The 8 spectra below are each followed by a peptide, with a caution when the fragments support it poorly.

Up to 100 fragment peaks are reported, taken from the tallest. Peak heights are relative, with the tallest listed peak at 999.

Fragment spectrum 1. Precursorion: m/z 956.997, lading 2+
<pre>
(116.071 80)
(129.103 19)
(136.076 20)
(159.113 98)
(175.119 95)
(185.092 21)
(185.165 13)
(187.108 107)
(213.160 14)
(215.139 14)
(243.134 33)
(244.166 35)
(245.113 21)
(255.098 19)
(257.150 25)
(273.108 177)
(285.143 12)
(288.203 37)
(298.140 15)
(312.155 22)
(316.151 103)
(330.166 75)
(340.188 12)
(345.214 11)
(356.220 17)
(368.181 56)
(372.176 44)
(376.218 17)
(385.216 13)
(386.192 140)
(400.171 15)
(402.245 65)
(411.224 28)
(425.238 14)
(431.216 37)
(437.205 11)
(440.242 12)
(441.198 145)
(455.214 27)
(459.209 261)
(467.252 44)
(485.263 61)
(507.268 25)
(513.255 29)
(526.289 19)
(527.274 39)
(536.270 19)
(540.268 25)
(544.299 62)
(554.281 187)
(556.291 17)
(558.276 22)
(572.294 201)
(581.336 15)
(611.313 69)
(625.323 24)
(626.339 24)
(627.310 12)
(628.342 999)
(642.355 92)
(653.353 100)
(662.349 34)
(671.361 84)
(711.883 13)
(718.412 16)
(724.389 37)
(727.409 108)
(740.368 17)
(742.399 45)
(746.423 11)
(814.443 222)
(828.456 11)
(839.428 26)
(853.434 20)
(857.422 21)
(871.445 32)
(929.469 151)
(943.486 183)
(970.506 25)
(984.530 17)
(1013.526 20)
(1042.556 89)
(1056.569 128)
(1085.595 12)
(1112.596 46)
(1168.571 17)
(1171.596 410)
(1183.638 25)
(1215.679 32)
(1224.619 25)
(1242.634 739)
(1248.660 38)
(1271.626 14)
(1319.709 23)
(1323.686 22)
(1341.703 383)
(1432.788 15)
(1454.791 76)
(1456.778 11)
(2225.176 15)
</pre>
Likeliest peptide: no confident match

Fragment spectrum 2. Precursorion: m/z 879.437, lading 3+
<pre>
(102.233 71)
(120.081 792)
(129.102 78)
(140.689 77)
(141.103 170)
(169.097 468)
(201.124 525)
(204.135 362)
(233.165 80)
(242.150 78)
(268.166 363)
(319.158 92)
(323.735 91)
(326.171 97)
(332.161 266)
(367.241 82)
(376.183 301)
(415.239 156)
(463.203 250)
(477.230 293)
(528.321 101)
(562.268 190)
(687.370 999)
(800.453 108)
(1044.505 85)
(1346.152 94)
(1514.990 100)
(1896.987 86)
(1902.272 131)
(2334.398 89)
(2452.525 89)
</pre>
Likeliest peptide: DLPAYMVPAVFIQM[+15.9949]DELPLTGN[+0.9840]GK
ID confidence: uncertain
Next best: DLPAYM[+15.9949]VPAVFIQMDELPLTGN[+0.9840]GK (outside chance)
The fragments leave the site open.
Interpreted peaks for the first candidate: 204.135 -> y2, 319.158 -> y3, 376.183 -> y4, 477.230 -> y5, 687.370 -> y7, 800.453 -> y8, 1044.505 -> y10, 326.171 -> b3, 129.102 -> y1-H2O, 201.124 -> a2, 141.103 -> internal-PA-CO, 169.097 -> internal-PA, 242.150 -> internal-IQ, 268.166 -> internal-VPA, 332.161 -> internal-PAY, 463.203 -> internal-PAYM, 528.321 -> internal-PAVFI, 562.268 -> internal-PAYMV, 120.081 -> F immonium

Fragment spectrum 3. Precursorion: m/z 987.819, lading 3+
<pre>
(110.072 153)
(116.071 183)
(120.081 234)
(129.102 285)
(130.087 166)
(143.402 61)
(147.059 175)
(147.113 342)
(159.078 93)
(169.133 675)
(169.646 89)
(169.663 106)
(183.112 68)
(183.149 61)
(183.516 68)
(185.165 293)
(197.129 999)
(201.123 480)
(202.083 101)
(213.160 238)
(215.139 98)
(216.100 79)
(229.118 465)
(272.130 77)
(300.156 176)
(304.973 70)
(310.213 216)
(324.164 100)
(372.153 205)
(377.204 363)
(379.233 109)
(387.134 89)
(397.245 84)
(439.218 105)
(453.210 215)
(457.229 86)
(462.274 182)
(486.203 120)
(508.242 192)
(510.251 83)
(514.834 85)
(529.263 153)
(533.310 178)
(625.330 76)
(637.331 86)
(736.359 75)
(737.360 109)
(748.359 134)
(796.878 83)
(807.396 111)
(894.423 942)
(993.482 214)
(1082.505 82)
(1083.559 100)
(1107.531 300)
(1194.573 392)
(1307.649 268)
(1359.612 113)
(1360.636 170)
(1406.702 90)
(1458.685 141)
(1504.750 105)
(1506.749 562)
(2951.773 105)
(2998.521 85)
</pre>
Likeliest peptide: no peptide assigned

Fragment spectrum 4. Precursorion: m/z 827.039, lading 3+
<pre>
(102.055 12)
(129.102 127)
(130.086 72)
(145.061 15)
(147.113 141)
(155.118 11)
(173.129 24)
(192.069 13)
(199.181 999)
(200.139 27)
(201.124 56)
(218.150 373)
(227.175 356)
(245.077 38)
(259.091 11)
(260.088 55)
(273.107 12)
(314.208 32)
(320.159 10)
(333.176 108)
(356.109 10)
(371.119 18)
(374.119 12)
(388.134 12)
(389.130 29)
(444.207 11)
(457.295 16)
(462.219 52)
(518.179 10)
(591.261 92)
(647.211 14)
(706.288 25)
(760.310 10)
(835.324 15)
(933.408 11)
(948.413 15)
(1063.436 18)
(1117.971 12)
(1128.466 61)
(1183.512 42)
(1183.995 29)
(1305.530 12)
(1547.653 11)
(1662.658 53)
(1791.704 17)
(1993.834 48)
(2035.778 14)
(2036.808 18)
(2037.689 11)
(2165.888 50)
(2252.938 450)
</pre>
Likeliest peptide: ILSGDEEEIE[+14.0157]MRDLEDEEDAK
ID confidence: outside chance
Next best: ILSGDEEEIEMR[+14.0157]DLEDEEDAK (outside chance); ILSGDE[+14.0157]EEIEMRDLEDEEDAK (outside chance); ILSGDEE[+14.0157]EIEMRDLEDEEDAK (outside chance)
The fragments leave the site open.
Interpreted peaks for the first candidate: 147.113 -> y1, 218.150 -> y2, 333.176 -> y3, 462.219 -> y4, 591.261 -> y5, 706.288 -> y6, 835.324 -> y7, 948.413 -> y8, 1063.436 -> y9, 1993.834 -> y16, 2165.888 -> y18, 2252.938 -> y19, 1183.512 -> y20²⁺, 227.175 -> b2, 314.208 -> b3, 129.102 -> y1-H2O, 130.086 -> y1-NH3, 200.139 -> y2-H2O, 201.124 -> y2-NH3, 444.207 -> y4-H2O, 1117.971 -> y19-H2O²⁺, 199.181 -> a2, 145.061 -> internal-SG, 245.077 -> internal-DE, 259.091 -> internal-EE, 260.088 -> internal-SGD, 356.109 -> internal-DEE-H2O, 374.119 -> internal-DEE, 388.134 -> internal-EEE, 389.130 -> internal-SGDE, 102.055 -> E immonium

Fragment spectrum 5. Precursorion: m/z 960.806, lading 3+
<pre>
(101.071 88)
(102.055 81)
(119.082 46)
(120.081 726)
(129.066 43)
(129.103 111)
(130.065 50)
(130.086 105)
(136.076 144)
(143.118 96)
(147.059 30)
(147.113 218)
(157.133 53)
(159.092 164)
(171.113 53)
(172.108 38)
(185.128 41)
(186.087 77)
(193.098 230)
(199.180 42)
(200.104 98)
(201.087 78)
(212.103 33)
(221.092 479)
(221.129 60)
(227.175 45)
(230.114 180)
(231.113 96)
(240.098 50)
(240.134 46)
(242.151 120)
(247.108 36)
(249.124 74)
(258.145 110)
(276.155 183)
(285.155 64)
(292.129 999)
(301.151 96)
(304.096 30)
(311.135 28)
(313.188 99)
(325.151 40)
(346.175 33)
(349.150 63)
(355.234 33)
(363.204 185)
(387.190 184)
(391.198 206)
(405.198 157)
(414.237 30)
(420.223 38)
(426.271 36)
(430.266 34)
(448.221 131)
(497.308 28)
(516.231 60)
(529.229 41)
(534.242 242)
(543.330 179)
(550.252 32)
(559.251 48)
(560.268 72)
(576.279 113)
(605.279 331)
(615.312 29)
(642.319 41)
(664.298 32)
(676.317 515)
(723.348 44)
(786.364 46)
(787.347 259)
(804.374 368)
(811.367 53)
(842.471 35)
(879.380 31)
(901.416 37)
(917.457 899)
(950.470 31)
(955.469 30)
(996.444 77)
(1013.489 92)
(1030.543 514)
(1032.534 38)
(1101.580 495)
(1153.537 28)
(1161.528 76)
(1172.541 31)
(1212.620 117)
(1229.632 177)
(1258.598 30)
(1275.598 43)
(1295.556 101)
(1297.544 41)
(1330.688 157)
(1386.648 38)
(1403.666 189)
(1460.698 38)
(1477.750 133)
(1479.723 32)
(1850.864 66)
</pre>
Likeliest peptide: GYAVGQFNLNN[-17.0265]LEFTQAILQAAEEEK
ID confidence: outside chance
Next best: GYAVGQFNLN[-17.0265]NLEFTQAILQAAEEEK (outside chance)
The fragments leave the site open.
Interpreted peaks for the first candidate: 147.113 -> y1, 276.155 -> y2, 405.198 -> y3, 534.242 -> y4, 605.279 -> y5, 676.317 -> y6, 804.374 -> y7, 917.457 -> y8, 1030.543 -> y9, 1101.580 -> y10, 1229.632 -> y11, 1330.688 -> y12, 1477.750 -> y13, 221.092 -> b2, 292.129 -> b3, 391.198 -> b4, 448.221 -> b5, 576.279 -> b6, 723.348 -> b7, 950.470 -> b9, 1161.528 -> b11, 1403.666 -> b13, 1850.864 -> b17, 129.103 -> y1-H2O, 130.086 -> y1-NH3, 258.145 -> y2-H2O, 387.190 -> y3-H2O, 516.231 -> y4-H2O, 786.364 -> y7-H2O, 787.347 -> y7-NH3, 1212.620 -> y11-NH3, 559.251 -> b6-NH3, 1386.648 -> b13-NH3, 193.098 -> a2, 363.204 -> a4, 420.223 -> a5, 143.118 -> internal-AV-CO, 157.133 -> internal-AI-CO, 171.113 -> internal-AV, 172.108 -> internal-QA-CO, 185.128 -> internal-AI, 186.087 -> internal-GQ, 199.180 -> internal-IL-CO, 200.104 -> internal-QA, 201.087 -> internal-AE, 212.103 -> internal-TQ-H2O, 221.129 -> internal-FT-CO, 227.175 -> internal-IL, 230.114 -> internal-TQ, 231.113 -> internal-FT-H2O, 242.151 -> internal-LQ, 249.124 -> internal-FT, 285.155 -> internal-VGQ, 301.151 -> internal-TQA, 313.188 -> internal-QAI, 325.151 -> internal-LNN[-17.0265], 355.234 -> internal-ILQ, 414.237 -> internal-TQAI, 426.271 -> internal-QAIL, 101.071 -> Q immonium, 102.055 -> E immonium, 120.081 -> F immonium, 136.076 -> Y immonium

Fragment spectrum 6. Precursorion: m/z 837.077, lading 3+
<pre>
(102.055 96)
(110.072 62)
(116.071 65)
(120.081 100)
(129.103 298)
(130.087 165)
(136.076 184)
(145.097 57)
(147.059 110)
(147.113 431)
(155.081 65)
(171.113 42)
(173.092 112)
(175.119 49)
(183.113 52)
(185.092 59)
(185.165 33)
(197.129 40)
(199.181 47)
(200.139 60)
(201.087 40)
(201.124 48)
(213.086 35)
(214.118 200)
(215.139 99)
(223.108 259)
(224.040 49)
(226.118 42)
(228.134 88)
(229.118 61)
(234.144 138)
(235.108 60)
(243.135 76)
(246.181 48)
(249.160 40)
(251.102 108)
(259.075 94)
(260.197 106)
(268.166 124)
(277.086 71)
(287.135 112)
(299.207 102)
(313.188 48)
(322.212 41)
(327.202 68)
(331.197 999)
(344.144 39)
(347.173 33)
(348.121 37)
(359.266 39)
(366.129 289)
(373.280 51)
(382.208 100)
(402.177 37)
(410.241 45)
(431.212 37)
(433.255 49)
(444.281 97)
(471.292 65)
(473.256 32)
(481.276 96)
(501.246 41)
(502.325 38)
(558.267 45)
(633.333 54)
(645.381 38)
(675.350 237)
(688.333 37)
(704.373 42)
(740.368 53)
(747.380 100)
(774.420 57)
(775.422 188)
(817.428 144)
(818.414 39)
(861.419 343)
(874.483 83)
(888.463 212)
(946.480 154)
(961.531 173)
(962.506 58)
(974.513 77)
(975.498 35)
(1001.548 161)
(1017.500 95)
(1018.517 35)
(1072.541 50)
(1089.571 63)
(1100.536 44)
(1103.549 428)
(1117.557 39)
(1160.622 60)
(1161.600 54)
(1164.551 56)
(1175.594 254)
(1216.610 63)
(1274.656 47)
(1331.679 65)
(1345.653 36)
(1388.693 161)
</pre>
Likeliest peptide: RYLAENNIEIEM[+15.9949]AEGDE[+14.0157]ELLK
ID confidence: favoured
Next best: RYLAENNIEIEM[+15.9949]AEGDEE[+14.0157]LLK (outside chance)
The fragments leave the site open.
Interpreted peaks for the first candidate: 147.113 -> y1, 260.197 -> y2, 373.280 -> y3, 502.325 -> y4, 645.381 -> y5, 817.428 -> y7, 946.480 -> y8, 1017.500 -> y9, 1164.551 -> y10, 433.255 -> b3, 633.333 -> b5, 747.380 -> b6, 861.419 -> b7, 431.212 -> b7²⁺, 974.513 -> b8, 1103.549 -> b9, 1216.610 -> b10, 1345.653 -> b11, 129.103 -> y1-H2O, 130.087 -> y1-NH3, 348.121 -> internal-EM[+15.9949]A, 102.055 -> E immonium, 136.076 -> Y immonium

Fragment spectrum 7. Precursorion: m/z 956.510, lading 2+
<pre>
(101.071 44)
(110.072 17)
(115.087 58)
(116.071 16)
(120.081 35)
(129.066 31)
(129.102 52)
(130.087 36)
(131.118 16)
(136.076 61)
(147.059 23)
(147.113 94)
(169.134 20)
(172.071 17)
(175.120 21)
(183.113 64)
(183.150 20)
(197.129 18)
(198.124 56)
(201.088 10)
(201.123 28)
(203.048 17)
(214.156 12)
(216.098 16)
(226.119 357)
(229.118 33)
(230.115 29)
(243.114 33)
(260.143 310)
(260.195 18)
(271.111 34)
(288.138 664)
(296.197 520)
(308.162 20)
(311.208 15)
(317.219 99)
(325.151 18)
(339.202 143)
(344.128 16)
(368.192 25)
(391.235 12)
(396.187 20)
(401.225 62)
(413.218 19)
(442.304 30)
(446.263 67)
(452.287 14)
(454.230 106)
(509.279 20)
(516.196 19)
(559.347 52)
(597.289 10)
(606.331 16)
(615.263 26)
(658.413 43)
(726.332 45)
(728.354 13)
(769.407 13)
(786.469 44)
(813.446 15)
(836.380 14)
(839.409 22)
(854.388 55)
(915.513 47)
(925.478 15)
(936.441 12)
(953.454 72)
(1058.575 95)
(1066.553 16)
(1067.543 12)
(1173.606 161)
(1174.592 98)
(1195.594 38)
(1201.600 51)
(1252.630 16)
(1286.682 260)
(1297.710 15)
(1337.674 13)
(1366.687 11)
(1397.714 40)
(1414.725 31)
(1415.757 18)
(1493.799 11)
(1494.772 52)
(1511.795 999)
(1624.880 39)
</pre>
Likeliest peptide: LC[+71.0371]IPQIDE[+14.0157]EQVLEGLK
ID confidence: uncertain
Next best: none
Interpreted peaks: 147.113 -> y1, 260.195 -> y2, 317.219 -> y3, 446.263 -> y4, 559.347 -> y5, 658.413 -> y6, 786.469 -> y7, 915.513 -> y8, 1058.575 -> y9, 1173.606 -> y10, 1286.682 -> y11, 1511.795 -> y13, 1624.880 -> y14, 288.138 -> b2, 401.225 -> b3, 129.102 -> y1-H2O, 130.087 -> y1-NH3, 1397.714 -> y12-NH3, 1493.799 -> y13-H2O, 1494.772 -> y13-NH3, 260.143 -> a2, 198.124 -> internal-PQ-CO, 201.123 -> internal-ID-CO, 226.119 -> internal-PQ, 229.118 -> internal-ID, 339.202 -> internal-IPQ, 452.287 -> internal-IPQI, 454.230 -> internal-PQID, 516.196 -> internal-DE[+14.0157]EQ, 597.289 -> internal-PQIDE[+14.0157], 726.332 -> internal-PQIDE[+14.0157]E, 101.071 -> Q immonium

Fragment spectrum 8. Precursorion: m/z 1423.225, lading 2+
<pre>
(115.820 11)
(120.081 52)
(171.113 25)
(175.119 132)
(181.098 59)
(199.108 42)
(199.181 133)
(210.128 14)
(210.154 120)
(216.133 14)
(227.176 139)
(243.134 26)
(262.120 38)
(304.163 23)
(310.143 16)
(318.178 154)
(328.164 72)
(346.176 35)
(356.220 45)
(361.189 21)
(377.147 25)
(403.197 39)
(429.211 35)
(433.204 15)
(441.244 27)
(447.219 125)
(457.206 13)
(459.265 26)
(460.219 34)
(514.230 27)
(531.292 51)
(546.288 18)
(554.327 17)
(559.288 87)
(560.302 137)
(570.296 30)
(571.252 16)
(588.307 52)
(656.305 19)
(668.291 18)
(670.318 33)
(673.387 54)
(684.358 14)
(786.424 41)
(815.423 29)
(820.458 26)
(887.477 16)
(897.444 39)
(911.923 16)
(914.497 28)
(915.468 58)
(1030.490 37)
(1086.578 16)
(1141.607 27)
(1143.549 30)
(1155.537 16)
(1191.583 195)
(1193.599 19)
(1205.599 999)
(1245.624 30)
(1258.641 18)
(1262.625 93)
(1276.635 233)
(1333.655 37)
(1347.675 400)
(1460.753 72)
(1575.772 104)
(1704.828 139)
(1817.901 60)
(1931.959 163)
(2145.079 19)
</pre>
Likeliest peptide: LLEPTFGGVNLEDIAAPNC[+71.0371]FIIE[+14.0157]ER
ID confidence: outside chance
Next best: LLEPTFGGVNLEDIAAPNC[+71.0371]FIIEE[+14.0157]R (outside chance)
The fragments leave the site open.
Interpreted peaks for the first candidate: 175.119 -> y1, 304.163 -> y2, 447.219 -> y3, 560.302 -> y4, 673.387 -> y5, 820.458 -> y6, 1205.599 -> y9, 1276.635 -> y10, 1347.675 -> y11, 1460.753 -> y12, 1575.772 -> y13, 1704.828 -> y14, 1817.901 -> y15, 1931.959 -> y16, 2145.079 -> y19, 1245.624 -> y22²⁺, 227.176 -> b2, 356.220 -> b3, 554.327 -> b5, 815.423 -> b8, 914.497 -> b9, 1141.607 -> b11, 429.211 -> y3-H2O, 1258.641 -> y10-H2O, 199.181 -> a2, 171.113 -> internal-PT-CO, 181.098 -> internal-PT-H2O, 199.108 -> internal-PT, 243.134 -> internal-LE, 262.120 -> internal-FGG, 328.164 -> internal-GGVN, 346.176 -> internal-PTF, 361.189 -> internal-FGGV, 403.197 -> internal-PTFG, 460.219 -> internal-PTFGG, 559.288 -> internal-PTFGGV, 120.081 -> F immonium

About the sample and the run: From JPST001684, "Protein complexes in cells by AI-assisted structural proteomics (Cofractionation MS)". Taxonomy: Bacillus subtilis subsp. subtilis str. 168. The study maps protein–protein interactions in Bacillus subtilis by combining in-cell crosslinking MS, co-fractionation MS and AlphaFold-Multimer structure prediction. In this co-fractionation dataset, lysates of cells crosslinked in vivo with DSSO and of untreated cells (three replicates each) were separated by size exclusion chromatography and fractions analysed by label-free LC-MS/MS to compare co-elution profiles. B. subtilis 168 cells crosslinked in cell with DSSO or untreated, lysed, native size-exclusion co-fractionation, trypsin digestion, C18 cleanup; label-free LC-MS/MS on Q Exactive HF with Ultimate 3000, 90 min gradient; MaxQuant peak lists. Proteins were digested with trypsin.